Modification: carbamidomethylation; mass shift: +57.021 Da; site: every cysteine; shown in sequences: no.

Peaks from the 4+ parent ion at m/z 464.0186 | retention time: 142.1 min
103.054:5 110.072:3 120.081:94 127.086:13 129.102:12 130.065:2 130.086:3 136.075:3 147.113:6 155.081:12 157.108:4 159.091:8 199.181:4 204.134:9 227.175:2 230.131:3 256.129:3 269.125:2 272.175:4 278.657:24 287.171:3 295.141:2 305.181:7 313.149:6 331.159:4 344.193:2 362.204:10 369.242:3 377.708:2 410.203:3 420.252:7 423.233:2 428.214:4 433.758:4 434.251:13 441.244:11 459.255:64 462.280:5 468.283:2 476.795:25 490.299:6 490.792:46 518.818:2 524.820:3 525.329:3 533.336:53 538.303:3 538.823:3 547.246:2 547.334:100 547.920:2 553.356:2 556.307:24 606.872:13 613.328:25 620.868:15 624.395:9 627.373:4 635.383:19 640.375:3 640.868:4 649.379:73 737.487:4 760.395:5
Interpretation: RTPWRGILLFGPPGTGK (near certain)
Chemical formula: C87H137N25O20 | Explained intensity: 75% | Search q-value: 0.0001 | Precursor neutral mass: 1852.045 Da
Annotated peaks:
103.054 5 ?
110.072 3 ?
120.081 94 imm. F
127.086 13 internal GP-CO
129.102 12 y1-H2O
130.065 2 ?
130.086 3 y1-NH3
136.075 3 ?
147.113 6 y1
155.081 12 internal GP
157.108 4 ?
159.091 8 imm. W
199.181 4 internal IL-CO
204.134 9 y2
227.175 2 internal IL
230.131 3 y5++
256.129 3 internal PGT
269.125 2 ?
272.175 4 ?
278.657 24 y6++
287.171 3 y3-H2O
295.141 2 ?
305.181 7 y3
313.149 6 internal PGTG
331.159 4 ?
344.193 2 y4-H2O
362.204 10 y4
369.242 3 ?
377.708 2 b6++
410.203 3 internal PPGTG
420.252 7 ?
423.233 2 ?
428.214 4 ?
433.758 4 ?
434.251 13 b7++
441.244 11 y5-H2O
459.255 64 y5
462.280 5 ?
468.283 2 ?
476.795 25 ?
490.299 6 ?
490.792 46 b8++
518.818 2 ?
524.820 3 ?
525.329 3 ?
533.336 53 ?
538.303 3 y6-H2O
538.823 3 b9-NH3++
547.246 2 ?
547.334 100 b9++
547.920 2 ?
553.356 2 ?
556.307 24 y6
606.872 13 ?
613.328 25 y7
620.868 15 b10++
624.395 9 ?
627.373 4 ?
635.383 19 ?
640.375 3 b11-H2O++
640.868 4 b11-NH3++
649.379 73 b11++
737.487 4 ?
760.395 5 y8

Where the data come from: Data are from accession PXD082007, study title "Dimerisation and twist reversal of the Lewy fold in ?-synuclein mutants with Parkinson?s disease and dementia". The specimen is from Homo sapiens. Sample conditions: material: brain; extract: sarkosyl-insoluble fraction; method: label-free LC-MS/MS, Q Exactive Plus. Protein cleavage by trypsin. Frag. method: HCD.